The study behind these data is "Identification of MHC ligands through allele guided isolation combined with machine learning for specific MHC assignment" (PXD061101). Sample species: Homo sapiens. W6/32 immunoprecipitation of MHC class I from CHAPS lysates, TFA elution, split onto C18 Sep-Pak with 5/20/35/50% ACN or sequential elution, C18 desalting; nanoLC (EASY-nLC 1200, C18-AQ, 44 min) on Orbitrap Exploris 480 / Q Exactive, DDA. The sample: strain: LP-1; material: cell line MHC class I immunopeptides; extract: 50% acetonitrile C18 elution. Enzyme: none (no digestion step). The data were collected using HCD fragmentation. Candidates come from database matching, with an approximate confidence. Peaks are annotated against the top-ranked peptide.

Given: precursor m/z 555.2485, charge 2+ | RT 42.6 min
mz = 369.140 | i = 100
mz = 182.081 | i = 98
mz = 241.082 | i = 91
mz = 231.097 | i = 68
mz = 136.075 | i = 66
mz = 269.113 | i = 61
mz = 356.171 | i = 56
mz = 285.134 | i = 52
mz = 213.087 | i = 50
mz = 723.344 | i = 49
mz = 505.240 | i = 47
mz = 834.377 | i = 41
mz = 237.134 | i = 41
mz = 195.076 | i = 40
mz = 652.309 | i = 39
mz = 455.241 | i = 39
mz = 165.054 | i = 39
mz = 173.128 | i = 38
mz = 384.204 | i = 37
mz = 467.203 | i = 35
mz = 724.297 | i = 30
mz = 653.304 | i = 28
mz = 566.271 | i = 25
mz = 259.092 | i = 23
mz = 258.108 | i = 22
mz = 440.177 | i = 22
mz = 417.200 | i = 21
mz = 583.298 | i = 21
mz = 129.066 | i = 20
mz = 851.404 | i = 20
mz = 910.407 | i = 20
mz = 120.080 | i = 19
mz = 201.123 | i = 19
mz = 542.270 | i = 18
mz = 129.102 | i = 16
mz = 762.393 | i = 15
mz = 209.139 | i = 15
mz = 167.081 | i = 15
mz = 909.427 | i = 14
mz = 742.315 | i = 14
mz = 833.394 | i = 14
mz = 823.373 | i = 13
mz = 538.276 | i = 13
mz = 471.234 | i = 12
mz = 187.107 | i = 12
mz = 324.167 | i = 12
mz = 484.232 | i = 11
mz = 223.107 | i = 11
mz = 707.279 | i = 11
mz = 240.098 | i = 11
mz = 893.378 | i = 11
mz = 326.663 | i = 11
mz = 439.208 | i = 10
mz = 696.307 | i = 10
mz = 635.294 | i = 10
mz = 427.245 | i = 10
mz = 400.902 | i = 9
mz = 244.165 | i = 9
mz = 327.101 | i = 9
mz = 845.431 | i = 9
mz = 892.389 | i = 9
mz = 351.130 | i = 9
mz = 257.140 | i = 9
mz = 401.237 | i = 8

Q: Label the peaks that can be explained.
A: b3-H2O at 369.140; y1 at 182.081; b2-H2O at 241.082; a2 at 231.097; Imm-Y at 136.075; y2 at 269.113; AFH internal at 356.171; FH internal at 285.134; y6 at 723.344; y4 at 505.240; y7-NH3 at 834.377; HV internal at 237.134; y5 at 652.309; AFHV internal at 455.241; FHV internal at 384.204; b2 at 259.092; EQ internal at 258.108; b4-H2O at 440.177; y7-H2O²⁺ at 417.200; y7 at 851.404; b8-H2O at 910.407; Imm-F at 120.080; HV-CO internal at 209.139; b6 at 742.315; y7-H2O at 833.394; b7-H2O at 823.373; FHVS internal at 471.234; VS internal at 187.107; HVS internal at 324.167; QAFH internal at 484.232; EQ-H2O internal at 240.098; FH-CO internal at 257.140

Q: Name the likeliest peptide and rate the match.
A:
1. EEQAFHVSY | confident

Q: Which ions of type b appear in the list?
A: b2 and b6.

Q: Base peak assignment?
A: What appears at m/z 369.140 is b3-H2O, namely the first 3 residues (EEQ), charge 1+ after loss of water.